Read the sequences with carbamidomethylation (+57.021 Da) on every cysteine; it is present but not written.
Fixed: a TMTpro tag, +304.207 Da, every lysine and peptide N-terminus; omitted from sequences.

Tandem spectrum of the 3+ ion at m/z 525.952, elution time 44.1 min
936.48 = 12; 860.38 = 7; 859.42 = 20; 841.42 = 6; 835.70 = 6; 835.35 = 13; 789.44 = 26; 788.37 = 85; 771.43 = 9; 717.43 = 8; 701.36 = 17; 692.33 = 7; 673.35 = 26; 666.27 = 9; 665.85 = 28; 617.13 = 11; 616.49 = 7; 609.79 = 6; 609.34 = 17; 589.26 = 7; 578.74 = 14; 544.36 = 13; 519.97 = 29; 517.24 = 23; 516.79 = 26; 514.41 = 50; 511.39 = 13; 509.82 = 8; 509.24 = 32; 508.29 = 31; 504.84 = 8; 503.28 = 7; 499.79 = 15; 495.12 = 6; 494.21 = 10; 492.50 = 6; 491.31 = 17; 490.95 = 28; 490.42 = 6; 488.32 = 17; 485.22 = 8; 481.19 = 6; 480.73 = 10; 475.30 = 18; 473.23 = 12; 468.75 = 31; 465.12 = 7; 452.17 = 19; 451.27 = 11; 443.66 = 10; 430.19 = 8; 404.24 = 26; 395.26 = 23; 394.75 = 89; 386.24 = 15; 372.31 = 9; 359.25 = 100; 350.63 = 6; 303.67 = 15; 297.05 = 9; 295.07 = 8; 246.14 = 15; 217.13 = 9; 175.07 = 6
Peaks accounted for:
175.07  y1 +R
246.14  y2 +A
359.25  y3 +L
488.32  y4 +E
673.35  y6 +GQ
788.37  y7 +D
394.75  y7^2
859.42  y8 +A
430.19  y8^2
494.21  y9^2 +Q
404.24  b1 +V
475.30  b2 +A
589.26  b3 +N
717.43  b4 +Q
452.17  b6^2 +AD
480.73  b7^2 +G
609.34  b9^2 +QE
665.85  b10^2 +L
701.36  b11^2 +A
841.42  y8-18
485.22  y9-18^2
771.43  b5-17
692.33  b11-18^2
519.97  parent-18^3
789.44  y7+i
860.38  y8+i
Putative IDs:
- VANQADGQELAR (confident)
Formula: C59[13C]7H111N19[15N]2O23; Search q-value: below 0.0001; Protein: Tellurium resistance protein TerD (KY5_2443c, A0A291Q6W0); Position in protein: 130-141; Taxon: Streptomyces formicae; Precursor neutral mass: 1574.834 Da; Residues the ladder does not order: none

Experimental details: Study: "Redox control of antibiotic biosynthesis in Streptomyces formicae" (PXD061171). Taxon: Streptomyces formicae. The digestion used trypsin. Note that the data were acquired on Orbitrap Eclipse with CID fragmentation. Fragment masses are of low resolution, good to about 0.5 m/z.